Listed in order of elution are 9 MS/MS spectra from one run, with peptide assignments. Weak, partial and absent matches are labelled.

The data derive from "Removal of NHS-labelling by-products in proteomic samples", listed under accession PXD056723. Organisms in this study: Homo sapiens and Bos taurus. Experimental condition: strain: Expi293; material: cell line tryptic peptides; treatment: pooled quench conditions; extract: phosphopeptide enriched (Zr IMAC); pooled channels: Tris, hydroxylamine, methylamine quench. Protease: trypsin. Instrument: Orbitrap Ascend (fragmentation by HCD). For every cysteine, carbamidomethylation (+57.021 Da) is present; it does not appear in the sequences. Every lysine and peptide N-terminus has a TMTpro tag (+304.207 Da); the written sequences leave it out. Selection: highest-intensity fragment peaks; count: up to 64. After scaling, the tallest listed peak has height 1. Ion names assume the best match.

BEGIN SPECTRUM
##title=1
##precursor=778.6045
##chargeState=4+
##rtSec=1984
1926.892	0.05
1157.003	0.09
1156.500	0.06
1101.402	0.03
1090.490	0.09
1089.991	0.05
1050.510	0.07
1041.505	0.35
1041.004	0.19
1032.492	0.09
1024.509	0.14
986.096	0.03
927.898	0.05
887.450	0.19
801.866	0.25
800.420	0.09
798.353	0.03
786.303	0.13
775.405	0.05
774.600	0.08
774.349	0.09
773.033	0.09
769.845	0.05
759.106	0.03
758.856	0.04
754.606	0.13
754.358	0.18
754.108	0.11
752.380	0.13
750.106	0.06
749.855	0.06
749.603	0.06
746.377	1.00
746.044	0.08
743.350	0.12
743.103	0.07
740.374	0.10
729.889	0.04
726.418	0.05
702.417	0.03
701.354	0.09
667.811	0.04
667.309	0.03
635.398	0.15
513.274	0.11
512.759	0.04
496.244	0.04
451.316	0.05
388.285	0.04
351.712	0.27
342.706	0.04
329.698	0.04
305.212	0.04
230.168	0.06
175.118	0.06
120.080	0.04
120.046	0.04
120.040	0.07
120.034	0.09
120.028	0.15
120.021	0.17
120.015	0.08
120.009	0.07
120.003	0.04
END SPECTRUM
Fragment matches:
m/z 175.118: y1 +R
m/z 513.274: y5
m/z 701.354: y7 +ST
m/z 800.420: y8 +V
m/z 887.450: y9 +S
m/z 1024.509: y10 +H
m/z 512.759: y10++
m/z 667.309: y13++ +DGH
m/z 798.353: y15++ +FD
m/z 927.898: y18++ +SGD
m/z 1156.500: b19++
m/z 496.244: y5-NH3
m/z 702.417: b4-H3PO4
m/z 351.712: b4-H3PO4++
m/z 754.108: p-H3PO4++++
m/z 774.349: p-NH3++++
m/z 120.080: Imm-F
m/z 305.212: whole tag
m/z 667.811: y13++ isotope
m/z 754.358: p-H3PO4++++ isotope
m/z 754.606: p-H3PO4++++ 2nd isotope
m/z 774.600: p-NH3++++ isotope
m/z 1157.003: b19++ isotope
Candidates, best first: {"RATS(+79.97)PSSSVSGDFDDGHHSVSTPGPSR": "85%"}

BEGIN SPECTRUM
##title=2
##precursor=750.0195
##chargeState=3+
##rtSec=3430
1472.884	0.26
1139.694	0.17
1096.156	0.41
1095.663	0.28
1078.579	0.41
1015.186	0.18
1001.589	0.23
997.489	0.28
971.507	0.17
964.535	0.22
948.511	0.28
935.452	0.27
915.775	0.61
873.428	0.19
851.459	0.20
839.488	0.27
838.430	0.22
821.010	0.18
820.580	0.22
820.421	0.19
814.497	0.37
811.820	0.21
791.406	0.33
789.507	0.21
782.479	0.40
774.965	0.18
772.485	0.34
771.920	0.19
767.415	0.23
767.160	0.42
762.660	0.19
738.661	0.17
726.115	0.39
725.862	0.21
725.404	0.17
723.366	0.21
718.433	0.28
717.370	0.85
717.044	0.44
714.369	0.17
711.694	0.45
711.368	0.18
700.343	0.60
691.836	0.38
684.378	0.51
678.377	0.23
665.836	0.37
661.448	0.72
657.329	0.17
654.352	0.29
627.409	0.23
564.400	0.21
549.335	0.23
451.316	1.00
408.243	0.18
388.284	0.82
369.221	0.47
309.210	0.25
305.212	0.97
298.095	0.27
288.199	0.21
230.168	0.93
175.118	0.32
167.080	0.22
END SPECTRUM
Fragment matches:
m/z 175.118: y1 +R
m/z 369.221: y3 +PP
m/z 654.352: y6 +PST
m/z 549.335: b2 +MI
m/z 851.459: b5 +TNS
m/z 964.535: b6 +L
m/z 1078.579: b7 +N
m/z 665.836: b9++ +HD
m/z 820.421: y8-H3PO4
m/z 935.452: y9-H3PO4
m/z 657.329: b9-NH3++
m/z 700.343: b10-H3PO4++
m/z 717.370: p-H3PO4+++
m/z 305.212: whole tag
Candidates, best first: {"MITNSLNHDS(+79.97)PPSTPPR": "98%"}

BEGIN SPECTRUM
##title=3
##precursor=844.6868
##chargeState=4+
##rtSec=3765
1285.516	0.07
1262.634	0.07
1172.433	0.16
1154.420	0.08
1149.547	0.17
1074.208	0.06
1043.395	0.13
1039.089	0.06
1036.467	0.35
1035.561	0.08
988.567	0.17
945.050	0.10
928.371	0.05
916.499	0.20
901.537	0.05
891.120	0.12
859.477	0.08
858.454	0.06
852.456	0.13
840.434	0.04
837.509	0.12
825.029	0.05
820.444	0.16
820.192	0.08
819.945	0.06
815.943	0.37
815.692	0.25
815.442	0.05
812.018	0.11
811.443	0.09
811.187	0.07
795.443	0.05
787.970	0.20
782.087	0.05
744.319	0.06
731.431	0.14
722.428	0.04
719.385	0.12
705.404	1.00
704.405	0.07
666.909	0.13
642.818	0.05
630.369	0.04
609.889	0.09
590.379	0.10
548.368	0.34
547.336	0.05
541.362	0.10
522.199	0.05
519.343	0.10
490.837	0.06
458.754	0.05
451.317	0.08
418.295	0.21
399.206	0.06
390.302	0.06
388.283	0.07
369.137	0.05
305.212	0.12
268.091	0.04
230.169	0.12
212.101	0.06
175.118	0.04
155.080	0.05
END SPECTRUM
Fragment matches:
m/z 451.317: y1 +K
m/z 548.368: y2 +P
m/z 490.837: y3++ +K
m/z 541.362: y4++ +T
m/z 609.889: y5++ +H
m/z 666.909: y6++ +N
m/z 731.431: y7++ +E
m/z 787.970: y8++ +L
m/z 837.509: y9++ +V
m/z 901.537: y10++ +Q
m/z 945.050: y11++ +S
m/z 630.369: y11+++
m/z 988.567: y12++ +S
m/z 1039.089: y13++ +T
m/z 891.120: y19+++
m/z 418.295: b1 +L
m/z 519.343: b2 +T
m/z 590.379: b3 +A
m/z 705.404: b4 +D
m/z 859.477: b6 +PG
m/z 916.499: b7 +G
m/z 722.428: y7-H2O++
m/z 1149.547: b20-H3PO4++
m/z 390.302: a1
m/z 820.192: p-H3PO4++++
m/z 840.434: p-NH3++++
m/z 155.080: internal PG
m/z 212.101: internal PGG
m/z 305.212: whole tag
m/z 820.444: p-H3PO4++++ isotope
Candidates, best first: {"LTADPGGSS(+79.97)ETSSQVLENHTKPK": "55%", "LTADPGGS(+79.97)SETSSQVLENHTKPK": "35%"}

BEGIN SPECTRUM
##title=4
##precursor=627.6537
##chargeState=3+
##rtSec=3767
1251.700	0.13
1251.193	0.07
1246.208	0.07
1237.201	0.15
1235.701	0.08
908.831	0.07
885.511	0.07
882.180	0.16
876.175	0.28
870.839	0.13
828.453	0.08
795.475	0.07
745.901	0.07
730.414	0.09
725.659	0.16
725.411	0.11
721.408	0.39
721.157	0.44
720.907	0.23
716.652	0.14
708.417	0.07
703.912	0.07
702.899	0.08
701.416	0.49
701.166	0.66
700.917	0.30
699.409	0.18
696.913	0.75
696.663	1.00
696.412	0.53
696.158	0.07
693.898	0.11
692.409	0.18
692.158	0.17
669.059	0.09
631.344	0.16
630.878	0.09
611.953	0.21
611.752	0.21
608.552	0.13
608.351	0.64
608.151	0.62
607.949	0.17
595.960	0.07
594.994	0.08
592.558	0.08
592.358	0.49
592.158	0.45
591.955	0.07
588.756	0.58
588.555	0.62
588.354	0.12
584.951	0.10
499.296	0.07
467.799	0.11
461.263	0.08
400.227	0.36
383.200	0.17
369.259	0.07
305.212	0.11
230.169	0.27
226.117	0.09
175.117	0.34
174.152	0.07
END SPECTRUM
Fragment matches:
m/z 175.117: y1 +R
m/z 631.344: y6
m/z 730.414: y7 +V
m/z 461.263: b2-H3PO4
m/z 594.994: p-H3PO4+++
m/z 305.212: whole tag
Candidates, best first: {"SS(+79.97)PSGITHVIASNAR": "50%", "SSPS(+79.97)GITHVIASNAR": "15%"}

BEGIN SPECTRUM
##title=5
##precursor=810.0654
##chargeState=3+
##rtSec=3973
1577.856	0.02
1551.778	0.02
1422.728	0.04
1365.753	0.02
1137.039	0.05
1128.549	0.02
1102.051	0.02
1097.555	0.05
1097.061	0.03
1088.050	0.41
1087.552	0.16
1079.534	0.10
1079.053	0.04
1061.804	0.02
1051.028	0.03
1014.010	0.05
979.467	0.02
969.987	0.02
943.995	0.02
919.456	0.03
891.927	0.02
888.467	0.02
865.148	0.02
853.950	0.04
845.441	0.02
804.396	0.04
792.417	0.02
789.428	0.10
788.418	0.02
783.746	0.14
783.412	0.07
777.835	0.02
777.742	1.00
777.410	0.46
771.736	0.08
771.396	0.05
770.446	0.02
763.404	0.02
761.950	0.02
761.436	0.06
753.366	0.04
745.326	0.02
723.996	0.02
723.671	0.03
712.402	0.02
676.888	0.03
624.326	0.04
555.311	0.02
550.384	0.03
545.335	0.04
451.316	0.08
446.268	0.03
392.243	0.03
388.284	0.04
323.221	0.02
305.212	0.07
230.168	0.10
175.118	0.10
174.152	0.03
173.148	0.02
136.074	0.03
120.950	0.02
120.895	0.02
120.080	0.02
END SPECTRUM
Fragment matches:
m/z 175.118: y1 +R
m/z 446.268: y4 +GLT
m/z 545.335: y5 +V
m/z 788.418: y7 +NE
m/z 919.456: y8 +M
m/z 1577.856: y11 +PEK
m/z 789.428: y11++
m/z 853.950: y12++ +E
m/z 392.243: b1 +S
m/z 555.311: b2 +Y
m/z 771.396: y7-NH3
m/z 845.441: y12-NH3++
m/z 888.467: y13-H3PO4++
m/z 969.987: y14-H3PO4++
m/z 624.326: b3-H3PO4
m/z 753.366: b4-H3PO4
m/z 979.467: b6-H3PO4
m/z 777.410: p-H3PO4+++
m/z 804.396: p-NH3+++
m/z 136.074: Imm-Y
m/z 305.212: whole tag
m/z 777.742: p-H3PO4+++ isotope
Candidates, best first: {"SYS(+79.97)EPEKMNEVGLTR": "99%"}

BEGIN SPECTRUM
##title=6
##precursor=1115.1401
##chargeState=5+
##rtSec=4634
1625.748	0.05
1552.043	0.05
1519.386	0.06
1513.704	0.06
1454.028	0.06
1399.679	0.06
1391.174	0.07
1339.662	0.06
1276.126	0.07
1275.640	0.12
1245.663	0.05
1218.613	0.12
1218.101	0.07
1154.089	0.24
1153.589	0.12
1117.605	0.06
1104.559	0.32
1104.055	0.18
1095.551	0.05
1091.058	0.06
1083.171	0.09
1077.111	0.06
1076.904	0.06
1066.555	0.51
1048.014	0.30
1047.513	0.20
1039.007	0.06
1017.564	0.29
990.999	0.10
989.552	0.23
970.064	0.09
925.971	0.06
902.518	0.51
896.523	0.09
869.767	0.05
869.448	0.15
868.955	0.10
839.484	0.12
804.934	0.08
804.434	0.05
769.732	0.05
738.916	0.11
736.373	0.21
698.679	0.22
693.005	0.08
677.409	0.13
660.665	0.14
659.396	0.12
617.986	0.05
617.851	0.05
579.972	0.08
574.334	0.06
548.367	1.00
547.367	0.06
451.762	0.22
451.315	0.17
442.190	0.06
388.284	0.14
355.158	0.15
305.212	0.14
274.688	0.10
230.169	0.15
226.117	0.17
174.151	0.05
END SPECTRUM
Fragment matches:
m/z 451.315: y1 +K
m/z 548.367: y2 +P
m/z 274.688: y2++
m/z 677.409: y3 +E
m/z 902.518: y5 +PQ
m/z 451.762: y5++
m/z 989.552: y6 +S
m/z 1117.605: y7 +Q
m/z 1245.663: y8 +Q
m/z 839.484: y9++ +K
m/z 574.334: b5++
m/z 617.851: b6++ +S
m/z 738.916: b8++ +LE
m/z 804.434: b9++ +M
m/z 868.955: b10++ +E
m/z 925.971: b11++ +N
m/z 660.665: b12+++ +E
m/z 1047.513: b13++ +N
m/z 698.679: b13+++
m/z 1104.055: b14++ +L
m/z 736.373: b14+++
m/z 1153.589: b15++ +V
m/z 1218.101: b16++ +E
m/z 659.396: y3-H2O
m/z 1039.007: b13-NH3++
m/z 226.117: internal PQ
m/z 355.158: internal PQE
m/z 442.190: internal SPQE
m/z 305.212: whole tag
m/z 804.934: b9++ isotope
m/z 1048.014: b13++ isotope
m/z 1104.559: b14++ isotope
m/z 1154.089: b15++ isotope
m/z 1218.613: b16++ isotope
Candidates, best first: {"SKEGHSLEMENENLVENGADS(+79.97)DEDDNSFLKQQSPQEPK": "55%", "SKEGHSLEMENENLVENGADSDEDDNS(+79.97)FLKQQSPQEPK": "45%"}

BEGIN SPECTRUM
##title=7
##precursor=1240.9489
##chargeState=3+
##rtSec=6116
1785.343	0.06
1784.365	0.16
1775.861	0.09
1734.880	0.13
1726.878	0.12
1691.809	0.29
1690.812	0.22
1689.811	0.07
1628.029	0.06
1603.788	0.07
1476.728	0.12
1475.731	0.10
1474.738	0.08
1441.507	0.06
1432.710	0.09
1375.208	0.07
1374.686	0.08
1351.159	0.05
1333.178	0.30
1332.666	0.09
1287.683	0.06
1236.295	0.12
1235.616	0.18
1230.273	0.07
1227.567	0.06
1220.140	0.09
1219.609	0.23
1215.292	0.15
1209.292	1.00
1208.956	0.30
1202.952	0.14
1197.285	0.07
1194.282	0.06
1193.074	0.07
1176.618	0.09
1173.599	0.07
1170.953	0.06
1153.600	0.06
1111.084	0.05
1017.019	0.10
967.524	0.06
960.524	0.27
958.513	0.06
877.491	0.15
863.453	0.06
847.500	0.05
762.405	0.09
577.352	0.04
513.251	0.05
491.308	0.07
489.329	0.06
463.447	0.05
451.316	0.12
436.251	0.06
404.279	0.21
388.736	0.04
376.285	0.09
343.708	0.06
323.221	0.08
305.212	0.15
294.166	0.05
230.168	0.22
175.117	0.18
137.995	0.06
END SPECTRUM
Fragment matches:
m/z 175.117: y1 +R
m/z 762.405: y6
m/z 863.453: y7 +T
m/z 1219.609: y10 +PVC
m/z 1474.738: y13 +GPT
m/z 1689.811: y15 +SQ
m/z 404.279: b1 +V
m/z 491.308: b2 +S
m/z 877.491: b6
m/z 960.524: b7-H3PO4
m/z 967.524: b13-H3PO4++
m/z 1603.788: b25-H3PO4++
m/z 376.285: a1
m/z 305.212: whole tag
m/z 1475.731: y13 isotope
m/z 1476.728: y13 2nd isotope
Candidates, best first: {"VSGTLDT(+79.97)PEKTVDSQGPTPVCTPTFLER": "80%", "VSGTLDTPEKT(+79.97)VDSQGPTPVCTPTFLER": "5%"}

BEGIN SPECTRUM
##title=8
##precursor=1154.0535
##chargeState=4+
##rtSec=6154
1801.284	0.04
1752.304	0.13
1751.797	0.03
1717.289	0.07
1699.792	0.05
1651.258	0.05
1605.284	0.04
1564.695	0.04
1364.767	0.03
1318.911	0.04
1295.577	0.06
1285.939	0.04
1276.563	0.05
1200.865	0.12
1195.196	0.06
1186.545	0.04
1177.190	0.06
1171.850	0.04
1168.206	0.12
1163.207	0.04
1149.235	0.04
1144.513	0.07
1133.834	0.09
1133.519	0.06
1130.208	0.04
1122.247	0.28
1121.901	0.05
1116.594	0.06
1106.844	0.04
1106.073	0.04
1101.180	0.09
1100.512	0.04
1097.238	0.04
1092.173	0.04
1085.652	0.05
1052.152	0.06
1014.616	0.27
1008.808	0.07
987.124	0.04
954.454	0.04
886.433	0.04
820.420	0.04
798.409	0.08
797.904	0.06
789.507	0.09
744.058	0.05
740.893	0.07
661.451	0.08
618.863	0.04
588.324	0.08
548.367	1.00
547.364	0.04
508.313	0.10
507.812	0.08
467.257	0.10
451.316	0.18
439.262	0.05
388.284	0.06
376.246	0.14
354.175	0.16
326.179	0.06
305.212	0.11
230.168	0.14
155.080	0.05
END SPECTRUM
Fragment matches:
m/z 451.316: y1 +K
m/z 548.367: y2 +P
m/z 661.451: y3 +I
m/z 789.507: y5 +GA
m/z 1014.616: y8 +PGA
m/z 507.812: y8++
m/z 1085.652: y9 +A
m/z 376.246: b1 +A
m/z 588.324: b3 +PD
m/z 797.904: b9++
m/z 1144.513: y19-NH3++
m/z 1106.073: b12-H3PO4++
m/z 354.175: internal PGAGA
m/z 467.257: internal PGAGAI
m/z 305.212: whole tag
m/z 798.409: b9++ isotope
Candidates, best first: {"APDTNKEDDS(+79.97)KDNDSESDYMFMAPGAGAIPK": "50%", "APDTNKEDDSKDNDSES(+79.97)DYMFMAPGAGAIPK": "15%", "APDTNKEDDSKDNDS(+79.97)ESDYMFMAPGAGAIPK": "15%", "APDTNKEDDSKDNDSESDY(+79.97)MFMAPGAGAIPK": "5%"}

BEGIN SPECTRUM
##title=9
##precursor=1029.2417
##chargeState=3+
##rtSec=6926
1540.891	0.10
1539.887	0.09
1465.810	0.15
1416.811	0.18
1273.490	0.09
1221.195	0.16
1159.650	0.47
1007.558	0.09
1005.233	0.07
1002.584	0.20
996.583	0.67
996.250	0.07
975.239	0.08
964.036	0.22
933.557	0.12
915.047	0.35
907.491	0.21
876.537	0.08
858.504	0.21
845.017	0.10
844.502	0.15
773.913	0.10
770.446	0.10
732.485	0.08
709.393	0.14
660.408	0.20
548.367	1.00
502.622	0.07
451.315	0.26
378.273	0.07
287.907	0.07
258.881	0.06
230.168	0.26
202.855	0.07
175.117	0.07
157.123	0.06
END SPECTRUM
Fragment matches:
m/z 451.315: y1 +K
m/z 548.367: y2 +P
m/z 732.485: y4 +AL
m/z 876.537: y6 +GS
m/z 933.557: y7 +G
m/z 1159.650: y9 +PE
m/z 1539.887: y13
m/z 770.446: y13++
m/z 709.393: b7++
m/z 773.913: b8++ +E
m/z 907.491: b11++ +PGL
m/z 964.036: b12++ +L
m/z 660.408: b7-H3PO4++
m/z 858.504: b11-H3PO4++
m/z 915.047: b12-H3PO4++
m/z 996.583: p-H3PO4+++
m/z 1540.891: y13 isotope
Candidates, best first: {"S(+79.97)VSLVKDEPGLLPEGGSALPK": "65%", "SVS(+79.97)LVKDEPGLLPEGGSALPK": "25%"}